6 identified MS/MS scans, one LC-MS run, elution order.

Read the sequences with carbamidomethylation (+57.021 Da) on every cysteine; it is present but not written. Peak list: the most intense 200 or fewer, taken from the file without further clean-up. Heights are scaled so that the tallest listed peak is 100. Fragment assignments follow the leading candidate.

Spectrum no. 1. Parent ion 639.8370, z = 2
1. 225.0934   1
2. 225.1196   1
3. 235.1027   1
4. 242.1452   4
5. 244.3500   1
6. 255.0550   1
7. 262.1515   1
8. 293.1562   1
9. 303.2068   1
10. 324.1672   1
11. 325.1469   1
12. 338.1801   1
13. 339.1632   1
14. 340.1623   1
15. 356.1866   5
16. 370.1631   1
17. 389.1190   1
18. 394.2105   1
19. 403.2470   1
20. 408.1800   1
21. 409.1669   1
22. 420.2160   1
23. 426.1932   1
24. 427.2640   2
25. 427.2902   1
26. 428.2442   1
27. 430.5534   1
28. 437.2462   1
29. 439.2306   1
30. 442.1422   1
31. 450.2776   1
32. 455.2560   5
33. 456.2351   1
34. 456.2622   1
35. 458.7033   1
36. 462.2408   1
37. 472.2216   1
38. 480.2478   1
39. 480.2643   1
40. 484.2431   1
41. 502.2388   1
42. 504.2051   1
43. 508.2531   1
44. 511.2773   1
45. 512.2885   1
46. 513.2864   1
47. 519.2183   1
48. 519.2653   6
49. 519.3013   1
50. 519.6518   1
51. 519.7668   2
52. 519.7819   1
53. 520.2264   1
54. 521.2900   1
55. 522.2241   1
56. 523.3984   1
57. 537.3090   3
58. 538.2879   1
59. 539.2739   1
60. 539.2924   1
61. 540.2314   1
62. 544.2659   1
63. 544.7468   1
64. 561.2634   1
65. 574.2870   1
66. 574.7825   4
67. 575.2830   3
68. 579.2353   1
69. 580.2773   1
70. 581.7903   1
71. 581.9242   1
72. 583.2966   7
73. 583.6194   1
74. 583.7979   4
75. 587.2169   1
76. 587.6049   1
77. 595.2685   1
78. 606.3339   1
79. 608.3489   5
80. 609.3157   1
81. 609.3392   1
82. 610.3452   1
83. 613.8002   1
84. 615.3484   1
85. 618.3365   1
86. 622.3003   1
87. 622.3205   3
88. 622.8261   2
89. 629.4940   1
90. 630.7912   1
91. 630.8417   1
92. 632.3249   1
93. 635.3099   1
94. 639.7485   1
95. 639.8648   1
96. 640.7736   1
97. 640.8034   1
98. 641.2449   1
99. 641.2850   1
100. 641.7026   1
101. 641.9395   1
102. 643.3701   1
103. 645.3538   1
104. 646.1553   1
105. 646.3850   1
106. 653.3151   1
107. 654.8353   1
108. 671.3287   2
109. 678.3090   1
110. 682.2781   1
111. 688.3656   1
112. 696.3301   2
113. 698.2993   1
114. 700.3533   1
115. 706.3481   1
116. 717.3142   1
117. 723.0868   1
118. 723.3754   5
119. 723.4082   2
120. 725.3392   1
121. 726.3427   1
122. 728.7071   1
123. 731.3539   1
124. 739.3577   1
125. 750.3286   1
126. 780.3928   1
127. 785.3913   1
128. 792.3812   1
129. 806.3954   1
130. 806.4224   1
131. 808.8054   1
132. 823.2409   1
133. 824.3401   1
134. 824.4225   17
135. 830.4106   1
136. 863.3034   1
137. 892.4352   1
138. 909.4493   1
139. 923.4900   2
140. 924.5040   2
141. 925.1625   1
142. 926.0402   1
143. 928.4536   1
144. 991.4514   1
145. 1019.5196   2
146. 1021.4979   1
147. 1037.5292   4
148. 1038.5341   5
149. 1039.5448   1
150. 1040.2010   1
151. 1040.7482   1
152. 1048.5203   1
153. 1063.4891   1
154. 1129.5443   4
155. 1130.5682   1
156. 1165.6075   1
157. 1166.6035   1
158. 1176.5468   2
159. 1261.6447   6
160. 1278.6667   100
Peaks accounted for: 303.21 is y2, 450.28 is y3, 537.31 is y4, 608.35 is y5, 723.38 is y6, 824.42 is y7, 923.49 is y8, 462.24 is y8++, 1037.53 is y9, 519.27 is y9++, 1165.61 is y10, 583.30 is y10++, 242.15 is b2, 356.19 is b3, 455.26 is b4, 671.33 is b6, 519.30 is y4-H2O, 706.35 is y6-NH3, 806.40 is y7-H2O, 1019.52 is y9-H2O, 574.29 is y10-H2O++, 574.78 is y10-NH3++, 225.12 is b2-NH3, 338.18 is b3-H2O, 339.16 is b3-NH3, 437.25 is b4-H2O, 538.29 is b5-H2O, 539.27 is b5-NH3, 653.32 is b6-H2O, 725.34 is b7-NH3, 427.26 is a4, 630.84 is precursor-H2O++, 1278.67 is precursor, 456.26 is b4 M+1, 519.77 is y9++ M+1, 539.29 is b5-H2O M+1, 575.28 is y10-NH3++ M+1, 583.80 is y10++ M+1, 726.34 is b7-NH3 M+1, 1038.53 is y9 M+1, 1039.54 is y9 M+2, 1166.60 is y10 M+1
Proposed sequence: IQNVTDASFRK
Posterior probability: 99%
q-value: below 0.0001

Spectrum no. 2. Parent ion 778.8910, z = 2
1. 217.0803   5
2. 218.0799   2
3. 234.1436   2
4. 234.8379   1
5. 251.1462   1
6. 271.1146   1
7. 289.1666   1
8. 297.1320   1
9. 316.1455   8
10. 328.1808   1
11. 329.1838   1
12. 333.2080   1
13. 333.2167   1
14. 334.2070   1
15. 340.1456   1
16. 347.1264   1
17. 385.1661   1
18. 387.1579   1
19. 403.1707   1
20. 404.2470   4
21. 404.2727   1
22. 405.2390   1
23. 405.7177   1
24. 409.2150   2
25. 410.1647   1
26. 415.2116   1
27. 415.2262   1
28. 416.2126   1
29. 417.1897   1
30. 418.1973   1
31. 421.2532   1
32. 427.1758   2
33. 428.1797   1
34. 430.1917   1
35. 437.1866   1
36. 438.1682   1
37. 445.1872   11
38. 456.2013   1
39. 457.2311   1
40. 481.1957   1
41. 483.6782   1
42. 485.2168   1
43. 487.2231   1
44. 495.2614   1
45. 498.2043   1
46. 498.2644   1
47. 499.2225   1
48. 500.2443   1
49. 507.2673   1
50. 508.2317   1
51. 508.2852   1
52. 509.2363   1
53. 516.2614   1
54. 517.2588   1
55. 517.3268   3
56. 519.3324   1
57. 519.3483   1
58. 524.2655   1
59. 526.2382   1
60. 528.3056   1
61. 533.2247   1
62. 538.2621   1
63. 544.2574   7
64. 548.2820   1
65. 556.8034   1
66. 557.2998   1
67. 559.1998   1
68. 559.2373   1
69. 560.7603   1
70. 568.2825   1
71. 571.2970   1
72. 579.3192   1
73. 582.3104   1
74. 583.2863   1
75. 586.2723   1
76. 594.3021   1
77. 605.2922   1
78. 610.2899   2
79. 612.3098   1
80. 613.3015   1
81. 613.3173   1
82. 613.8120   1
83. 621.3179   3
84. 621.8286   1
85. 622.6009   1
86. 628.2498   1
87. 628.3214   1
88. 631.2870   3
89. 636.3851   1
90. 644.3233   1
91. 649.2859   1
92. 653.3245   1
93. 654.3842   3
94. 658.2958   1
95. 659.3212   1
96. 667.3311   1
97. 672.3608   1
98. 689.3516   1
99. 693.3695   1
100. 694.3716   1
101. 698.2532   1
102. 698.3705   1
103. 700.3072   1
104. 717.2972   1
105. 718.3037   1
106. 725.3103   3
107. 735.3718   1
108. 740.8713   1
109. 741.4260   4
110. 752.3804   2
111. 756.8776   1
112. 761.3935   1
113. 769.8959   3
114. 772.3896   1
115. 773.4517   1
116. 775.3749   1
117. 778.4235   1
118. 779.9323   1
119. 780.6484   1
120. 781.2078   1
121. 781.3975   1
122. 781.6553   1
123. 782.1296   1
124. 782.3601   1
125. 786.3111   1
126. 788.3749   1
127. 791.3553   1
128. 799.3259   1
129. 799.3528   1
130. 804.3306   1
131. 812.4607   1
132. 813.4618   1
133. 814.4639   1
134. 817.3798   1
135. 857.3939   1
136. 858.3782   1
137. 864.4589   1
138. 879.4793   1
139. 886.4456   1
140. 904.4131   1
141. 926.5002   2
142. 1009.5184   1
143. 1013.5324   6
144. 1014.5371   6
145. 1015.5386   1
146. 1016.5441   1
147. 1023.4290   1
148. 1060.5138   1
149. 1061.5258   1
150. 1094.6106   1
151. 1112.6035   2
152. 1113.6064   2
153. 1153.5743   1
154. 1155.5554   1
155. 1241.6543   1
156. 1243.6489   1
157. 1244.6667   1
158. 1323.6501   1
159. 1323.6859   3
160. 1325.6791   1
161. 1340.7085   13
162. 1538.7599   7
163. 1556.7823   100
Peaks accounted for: 234.14 is y2, 333.21 is y3, 404.25 is y4, 517.33 is y5, 654.38 is y6, 741.43 is y7, 812.46 is y8, 926.50 is y9, 1013.53 is y10, 507.27 is y10++, 1112.60 is y11, 556.80 is y11++, 1241.65 is y12, 621.32 is y12++, 1340.71 is y13, 735.37 is y14++, 217.08 is b2, 316.15 is b3, 445.19 is b4, 544.26 is b5, 631.29 is b6, 1323.65 is b13, 636.39 is y6-H2O, 498.26 is y10-H2O++, 548.28 is y11-NH3++, 612.31 is y12-H2O++, 1323.69 is y13-NH3, 427.18 is b4-H2O, 526.24 is b5-H2O, 799.35 is b8-NH3, 1023.43 is b10-NH3, 653.32 is b13-H2O++, 516.26 is a5, 769.90 is precursor-H2O++, 1556.78 is precursor, 409.22 is int(ASHL), 421.25 is int(HLAV), 430.19 is int(EVSN), 428.18 is b4-H2O M+1, 557.30 is y11++ M+1, 813.46 is y8 M+1, 814.46 is y8 M+2, 1014.54 is y10 M+1, 1015.54 is y10 M+2, 1113.61 is y11 M+1
Proposed sequence: SEVEVSNASHLAVSK
Posterior probability: 99%
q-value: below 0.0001

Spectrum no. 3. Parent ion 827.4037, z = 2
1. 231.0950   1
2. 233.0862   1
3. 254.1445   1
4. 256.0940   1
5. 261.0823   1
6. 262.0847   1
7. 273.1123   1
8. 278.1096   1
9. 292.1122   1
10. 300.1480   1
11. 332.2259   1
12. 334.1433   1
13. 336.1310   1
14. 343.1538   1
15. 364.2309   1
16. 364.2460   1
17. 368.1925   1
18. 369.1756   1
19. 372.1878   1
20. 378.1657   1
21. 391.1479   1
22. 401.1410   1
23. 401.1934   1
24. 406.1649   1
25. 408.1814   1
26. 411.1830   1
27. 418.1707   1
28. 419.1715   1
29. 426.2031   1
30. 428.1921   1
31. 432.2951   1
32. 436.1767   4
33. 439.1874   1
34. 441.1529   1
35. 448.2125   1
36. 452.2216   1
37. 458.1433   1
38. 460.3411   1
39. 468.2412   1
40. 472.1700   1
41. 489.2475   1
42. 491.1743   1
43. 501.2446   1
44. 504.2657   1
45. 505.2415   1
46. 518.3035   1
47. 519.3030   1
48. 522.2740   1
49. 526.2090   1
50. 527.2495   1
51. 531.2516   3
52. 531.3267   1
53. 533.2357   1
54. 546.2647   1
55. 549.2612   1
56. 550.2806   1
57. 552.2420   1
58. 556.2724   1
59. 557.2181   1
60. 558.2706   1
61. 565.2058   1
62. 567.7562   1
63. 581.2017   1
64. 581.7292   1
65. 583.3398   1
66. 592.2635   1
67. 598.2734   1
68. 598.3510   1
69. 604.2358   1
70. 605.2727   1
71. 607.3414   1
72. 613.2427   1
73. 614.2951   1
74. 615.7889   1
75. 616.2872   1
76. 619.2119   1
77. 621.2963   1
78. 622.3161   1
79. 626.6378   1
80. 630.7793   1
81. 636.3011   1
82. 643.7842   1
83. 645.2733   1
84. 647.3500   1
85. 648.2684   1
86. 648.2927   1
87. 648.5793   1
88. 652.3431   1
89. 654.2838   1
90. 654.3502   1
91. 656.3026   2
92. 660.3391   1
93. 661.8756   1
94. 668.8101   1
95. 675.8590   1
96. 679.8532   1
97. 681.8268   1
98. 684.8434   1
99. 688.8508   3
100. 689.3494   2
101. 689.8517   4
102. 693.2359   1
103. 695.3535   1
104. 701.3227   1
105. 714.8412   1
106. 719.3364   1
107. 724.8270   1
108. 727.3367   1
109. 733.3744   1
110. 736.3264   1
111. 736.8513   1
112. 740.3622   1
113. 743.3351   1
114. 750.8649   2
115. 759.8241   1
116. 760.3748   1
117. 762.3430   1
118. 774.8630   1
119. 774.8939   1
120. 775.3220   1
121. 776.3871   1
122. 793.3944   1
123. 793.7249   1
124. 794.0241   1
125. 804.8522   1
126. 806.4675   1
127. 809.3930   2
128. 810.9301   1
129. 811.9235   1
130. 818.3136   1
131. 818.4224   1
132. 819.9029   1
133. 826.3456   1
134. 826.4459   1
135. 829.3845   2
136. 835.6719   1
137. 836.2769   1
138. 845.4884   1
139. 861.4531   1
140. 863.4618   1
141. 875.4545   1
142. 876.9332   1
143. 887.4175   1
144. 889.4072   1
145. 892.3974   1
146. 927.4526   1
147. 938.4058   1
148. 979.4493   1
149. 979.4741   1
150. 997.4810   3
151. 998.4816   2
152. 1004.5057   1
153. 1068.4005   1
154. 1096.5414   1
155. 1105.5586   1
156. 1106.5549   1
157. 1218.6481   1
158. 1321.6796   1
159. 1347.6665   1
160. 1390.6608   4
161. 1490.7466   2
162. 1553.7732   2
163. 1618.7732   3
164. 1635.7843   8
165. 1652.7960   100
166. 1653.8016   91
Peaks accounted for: 332.23 is y3, 518.30 is y4, 647.35 is y5, 776.39 is y6, 875.45 is y7, 1004.51 is y8, 1105.56 is y9, 1218.65 is y10, 660.34 is y11++, 688.85 is y12++, 1490.75 is y13, 278.11 is b2, 436.18 is b4, 549.26 is b5, 679.85 is y12-H2O++, 261.08 is b2-NH3, 418.17 is b4-H2O, 531.25 is b5-H2O, 762.34 is b7-NH3, 408.18 is a4, 1653.80 is precursor, 689.35 is y12++ M+1, 689.85 is y12++ M+2, 1106.55 is y9 M+1
Proposed sequence: YNGTITEVEEWGKK
Posterior probability: 90%
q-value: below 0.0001

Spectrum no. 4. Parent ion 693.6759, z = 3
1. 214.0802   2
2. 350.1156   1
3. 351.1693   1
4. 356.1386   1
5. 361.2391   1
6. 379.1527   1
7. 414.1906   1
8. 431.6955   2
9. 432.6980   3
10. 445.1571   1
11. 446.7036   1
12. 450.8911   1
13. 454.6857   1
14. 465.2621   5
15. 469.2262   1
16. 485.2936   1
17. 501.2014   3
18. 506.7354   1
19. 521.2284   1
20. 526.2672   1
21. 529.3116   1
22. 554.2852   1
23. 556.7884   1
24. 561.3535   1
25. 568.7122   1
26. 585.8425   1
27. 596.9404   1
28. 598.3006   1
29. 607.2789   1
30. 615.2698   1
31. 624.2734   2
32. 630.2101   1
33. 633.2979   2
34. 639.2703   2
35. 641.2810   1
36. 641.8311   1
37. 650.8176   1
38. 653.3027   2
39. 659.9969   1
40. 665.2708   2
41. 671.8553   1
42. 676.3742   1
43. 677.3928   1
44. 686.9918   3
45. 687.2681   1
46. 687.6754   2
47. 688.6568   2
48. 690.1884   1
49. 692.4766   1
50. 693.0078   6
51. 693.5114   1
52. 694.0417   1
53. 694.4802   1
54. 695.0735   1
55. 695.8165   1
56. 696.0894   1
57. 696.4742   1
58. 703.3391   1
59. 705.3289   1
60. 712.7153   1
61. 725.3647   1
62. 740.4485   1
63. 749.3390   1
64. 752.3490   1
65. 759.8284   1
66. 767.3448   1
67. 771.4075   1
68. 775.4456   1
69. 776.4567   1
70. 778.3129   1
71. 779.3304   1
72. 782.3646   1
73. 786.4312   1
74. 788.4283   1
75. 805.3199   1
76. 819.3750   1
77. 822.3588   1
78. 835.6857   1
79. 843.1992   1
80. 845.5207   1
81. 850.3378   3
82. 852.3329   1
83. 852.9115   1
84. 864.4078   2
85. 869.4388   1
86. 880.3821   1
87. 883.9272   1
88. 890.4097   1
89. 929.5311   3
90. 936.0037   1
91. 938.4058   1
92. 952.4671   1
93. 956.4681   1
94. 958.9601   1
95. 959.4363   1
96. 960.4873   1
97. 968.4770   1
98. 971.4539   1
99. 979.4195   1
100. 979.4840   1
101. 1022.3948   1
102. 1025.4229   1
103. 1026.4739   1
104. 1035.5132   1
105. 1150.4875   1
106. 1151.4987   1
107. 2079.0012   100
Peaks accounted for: 361.24 is y3, 561.35 is y5, 676.37 is y6, 775.45 is y7, 929.53 is y9, 465.26 is y9++, 529.31 is y10++, 501.20 is b4, 850.34 is b6, 1022.39 is b8, 1150.49 is b9, 624.27 is b10++, 759.83 is b13++, 615.27 is b10-H2O++, 687.68 is precursor-H2O+++, 2079.00 is precursor, 1151.50 is b9 M+1
Proposed sequence: RNDDYWGDKPGVDTVTIK
Posterior probability: 90%
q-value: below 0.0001

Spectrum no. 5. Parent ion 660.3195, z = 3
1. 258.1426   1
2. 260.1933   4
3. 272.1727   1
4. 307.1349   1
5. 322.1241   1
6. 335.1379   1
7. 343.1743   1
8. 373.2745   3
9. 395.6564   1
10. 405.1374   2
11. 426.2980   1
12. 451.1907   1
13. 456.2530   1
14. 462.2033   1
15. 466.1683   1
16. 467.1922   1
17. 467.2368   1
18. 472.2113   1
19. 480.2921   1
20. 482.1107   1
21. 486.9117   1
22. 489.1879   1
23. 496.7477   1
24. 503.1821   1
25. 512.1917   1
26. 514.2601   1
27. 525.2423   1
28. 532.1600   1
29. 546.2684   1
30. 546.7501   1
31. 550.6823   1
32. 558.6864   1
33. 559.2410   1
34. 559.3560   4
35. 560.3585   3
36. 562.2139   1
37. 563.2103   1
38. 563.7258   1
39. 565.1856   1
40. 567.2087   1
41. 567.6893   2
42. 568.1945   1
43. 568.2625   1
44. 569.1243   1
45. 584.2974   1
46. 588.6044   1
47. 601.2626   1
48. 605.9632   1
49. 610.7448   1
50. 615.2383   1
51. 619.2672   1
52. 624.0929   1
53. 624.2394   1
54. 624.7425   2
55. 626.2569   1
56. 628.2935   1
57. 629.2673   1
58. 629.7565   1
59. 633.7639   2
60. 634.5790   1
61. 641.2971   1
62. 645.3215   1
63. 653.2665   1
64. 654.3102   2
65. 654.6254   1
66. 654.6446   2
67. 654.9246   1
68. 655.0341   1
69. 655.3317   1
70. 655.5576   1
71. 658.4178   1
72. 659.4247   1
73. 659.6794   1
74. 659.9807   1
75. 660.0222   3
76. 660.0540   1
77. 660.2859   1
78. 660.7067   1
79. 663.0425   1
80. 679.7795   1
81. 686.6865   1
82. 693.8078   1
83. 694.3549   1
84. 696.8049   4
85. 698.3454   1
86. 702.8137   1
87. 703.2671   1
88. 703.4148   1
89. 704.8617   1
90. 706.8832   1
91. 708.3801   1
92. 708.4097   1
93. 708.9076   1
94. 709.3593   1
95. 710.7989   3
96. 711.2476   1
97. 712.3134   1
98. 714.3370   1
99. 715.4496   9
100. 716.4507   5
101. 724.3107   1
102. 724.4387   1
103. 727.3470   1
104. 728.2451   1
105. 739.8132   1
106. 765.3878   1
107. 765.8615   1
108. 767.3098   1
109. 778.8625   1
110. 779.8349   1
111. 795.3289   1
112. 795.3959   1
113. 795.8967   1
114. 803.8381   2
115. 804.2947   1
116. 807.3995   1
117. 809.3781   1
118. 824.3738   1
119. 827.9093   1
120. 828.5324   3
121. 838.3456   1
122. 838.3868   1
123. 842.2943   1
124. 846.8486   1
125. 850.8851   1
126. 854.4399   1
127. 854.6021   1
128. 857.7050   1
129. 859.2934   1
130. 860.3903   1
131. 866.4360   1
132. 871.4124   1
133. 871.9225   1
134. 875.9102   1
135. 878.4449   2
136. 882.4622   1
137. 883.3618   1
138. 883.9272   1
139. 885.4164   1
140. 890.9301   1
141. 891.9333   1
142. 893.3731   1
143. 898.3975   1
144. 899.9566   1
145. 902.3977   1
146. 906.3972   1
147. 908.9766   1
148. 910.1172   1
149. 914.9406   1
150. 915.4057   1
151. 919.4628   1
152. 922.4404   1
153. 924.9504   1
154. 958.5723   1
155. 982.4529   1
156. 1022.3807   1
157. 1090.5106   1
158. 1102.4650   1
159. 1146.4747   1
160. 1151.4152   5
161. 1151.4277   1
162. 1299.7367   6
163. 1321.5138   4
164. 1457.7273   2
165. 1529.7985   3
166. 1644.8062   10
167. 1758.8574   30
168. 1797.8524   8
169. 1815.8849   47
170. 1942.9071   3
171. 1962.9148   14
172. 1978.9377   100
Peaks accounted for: 260.19 is y2, 373.27 is y3, 559.36 is y4, 658.42 is y5, 715.45 is y6, 828.53 is y7, 1299.74 is y11, 1529.80 is y13, 765.39 is y13++, 1644.81 is y14, 1758.86 is y15, 1815.88 is y16, 605.96 is y16+++, 335.14 is b3, 565.19 is b5, 1022.38 is b9, 1151.42 is b10, 1321.51 is b12, 710.80 is b13++, 803.84 is b14++, 860.39 is b15++, 871.41 is y15-NH3++, 1797.85 is y16-H2O, 503.18 is b9-NH3++, 567.21 is b10-H2O++, 567.69 is b10-NH3++, 624.24 is b11-NH3++, 795.33 is b14-NH3++, 307.13 is a3, 654.31 is precursor-H2O+++, 1978.94 is precursor, 343.17 is int(GVW), 472.21 is int(RADE), 560.36 is y4 M+1, 568.19 is b10-NH3++ M+1, 654.64 is precursor-H2O+++ M+1, 716.45 is y6 M+1
Proposed sequence: YGNDDDRADEIGVWLLK
Posterior probability: 99%
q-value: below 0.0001

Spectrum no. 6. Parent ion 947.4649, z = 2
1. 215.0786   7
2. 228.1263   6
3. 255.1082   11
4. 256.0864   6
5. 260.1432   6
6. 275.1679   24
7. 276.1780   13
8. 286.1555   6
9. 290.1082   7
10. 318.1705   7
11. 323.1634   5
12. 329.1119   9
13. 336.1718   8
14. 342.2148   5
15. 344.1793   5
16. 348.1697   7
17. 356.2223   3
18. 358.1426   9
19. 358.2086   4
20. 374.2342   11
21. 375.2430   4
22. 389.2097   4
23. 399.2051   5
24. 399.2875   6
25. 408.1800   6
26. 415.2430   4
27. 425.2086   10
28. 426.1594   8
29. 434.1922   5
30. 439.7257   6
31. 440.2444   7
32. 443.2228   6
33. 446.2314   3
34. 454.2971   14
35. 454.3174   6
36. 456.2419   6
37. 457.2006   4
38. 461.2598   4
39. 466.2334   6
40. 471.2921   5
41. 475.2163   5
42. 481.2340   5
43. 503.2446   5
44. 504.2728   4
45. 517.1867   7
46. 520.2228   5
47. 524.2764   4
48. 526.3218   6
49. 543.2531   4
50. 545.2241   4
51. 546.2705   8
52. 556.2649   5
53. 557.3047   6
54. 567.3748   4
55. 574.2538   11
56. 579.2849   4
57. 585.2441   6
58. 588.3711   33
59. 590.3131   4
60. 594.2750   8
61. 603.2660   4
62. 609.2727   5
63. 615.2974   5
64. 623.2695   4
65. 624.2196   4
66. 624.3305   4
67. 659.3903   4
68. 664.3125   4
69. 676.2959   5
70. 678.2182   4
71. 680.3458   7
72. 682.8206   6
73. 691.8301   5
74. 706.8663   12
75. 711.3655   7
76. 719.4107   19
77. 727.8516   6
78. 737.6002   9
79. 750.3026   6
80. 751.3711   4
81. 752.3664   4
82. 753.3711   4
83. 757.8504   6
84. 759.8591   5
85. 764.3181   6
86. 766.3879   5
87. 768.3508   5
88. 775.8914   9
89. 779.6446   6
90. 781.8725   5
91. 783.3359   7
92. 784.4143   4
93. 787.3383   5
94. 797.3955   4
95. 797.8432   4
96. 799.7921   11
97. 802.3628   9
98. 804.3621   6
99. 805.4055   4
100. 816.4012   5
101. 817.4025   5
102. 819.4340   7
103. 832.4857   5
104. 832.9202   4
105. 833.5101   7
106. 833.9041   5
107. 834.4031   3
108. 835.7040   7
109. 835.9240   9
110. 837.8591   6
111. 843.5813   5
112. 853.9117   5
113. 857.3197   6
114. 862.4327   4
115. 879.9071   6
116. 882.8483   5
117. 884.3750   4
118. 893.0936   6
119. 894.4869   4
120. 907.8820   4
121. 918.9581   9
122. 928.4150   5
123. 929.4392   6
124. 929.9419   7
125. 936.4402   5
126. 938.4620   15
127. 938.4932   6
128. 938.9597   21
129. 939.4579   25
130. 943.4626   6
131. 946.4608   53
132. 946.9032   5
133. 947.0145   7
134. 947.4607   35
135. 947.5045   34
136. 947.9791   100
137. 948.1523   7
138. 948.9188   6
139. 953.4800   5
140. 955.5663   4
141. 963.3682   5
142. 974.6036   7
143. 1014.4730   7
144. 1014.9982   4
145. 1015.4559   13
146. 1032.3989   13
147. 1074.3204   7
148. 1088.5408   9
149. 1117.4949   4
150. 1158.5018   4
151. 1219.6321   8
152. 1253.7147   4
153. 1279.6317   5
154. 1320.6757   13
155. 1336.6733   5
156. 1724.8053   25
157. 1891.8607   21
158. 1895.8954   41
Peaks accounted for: 275.17 is y2, 374.23 is y3, 588.37 is y5, 719.41 is y6, 832.49 is y7, 1219.63 is y10, 1320.68 is y11, 805.41 is y14++, 918.96 is y16++, 443.22 is b5, 574.25 is b6, 804.36 is b8, 853.91 is y15-NH3++, 425.21 is b5-H2O, 556.26 is b6-H2O, 787.34 is b8-NH3, 1158.50 is b11-NH3, 546.27 is a6, 938.46 is precursor-H2O++, 938.96 is precursor-NH3++, 947.46 is precursor++, 939.46 is precursor-NH3++ M+1
Proposed sequence: GINTGMTEEELMTLVQK
Posterior probability: 99%
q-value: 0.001

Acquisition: Proteolytic enzyme: trypsin.